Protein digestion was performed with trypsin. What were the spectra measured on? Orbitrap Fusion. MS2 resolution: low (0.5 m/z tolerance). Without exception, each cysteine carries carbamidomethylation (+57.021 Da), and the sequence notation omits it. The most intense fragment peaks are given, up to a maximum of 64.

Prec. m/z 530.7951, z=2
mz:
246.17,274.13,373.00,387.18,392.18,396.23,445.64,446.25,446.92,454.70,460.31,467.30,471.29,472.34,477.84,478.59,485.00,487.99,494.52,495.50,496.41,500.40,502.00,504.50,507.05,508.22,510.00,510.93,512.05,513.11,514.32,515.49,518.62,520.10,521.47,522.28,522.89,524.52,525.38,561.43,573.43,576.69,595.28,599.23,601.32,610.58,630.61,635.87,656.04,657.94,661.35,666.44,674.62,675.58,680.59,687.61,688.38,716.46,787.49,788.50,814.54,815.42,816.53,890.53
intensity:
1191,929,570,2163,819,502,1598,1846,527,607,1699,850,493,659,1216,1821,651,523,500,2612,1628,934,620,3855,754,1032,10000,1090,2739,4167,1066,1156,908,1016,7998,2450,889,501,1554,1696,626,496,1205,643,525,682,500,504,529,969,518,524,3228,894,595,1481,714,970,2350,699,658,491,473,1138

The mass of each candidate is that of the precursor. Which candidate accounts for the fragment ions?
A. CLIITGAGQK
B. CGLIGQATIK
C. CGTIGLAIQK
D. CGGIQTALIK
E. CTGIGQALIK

Chosen: A (CLIITGAGQK).

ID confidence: 0.99
Fragment ions: y5 = 460.31, y6 = 561.43, y7 = 674.62, y8 = 787.49, b2 = 274.13, b3 = 387.18, b4 = 500.40, b5 = 601.32, a2 = 246.17, a4 = 472.34, a5 = 573.43, precursor-H2O²⁺ = 521.47, y7 13C = 675.58, y8 13C = 788.50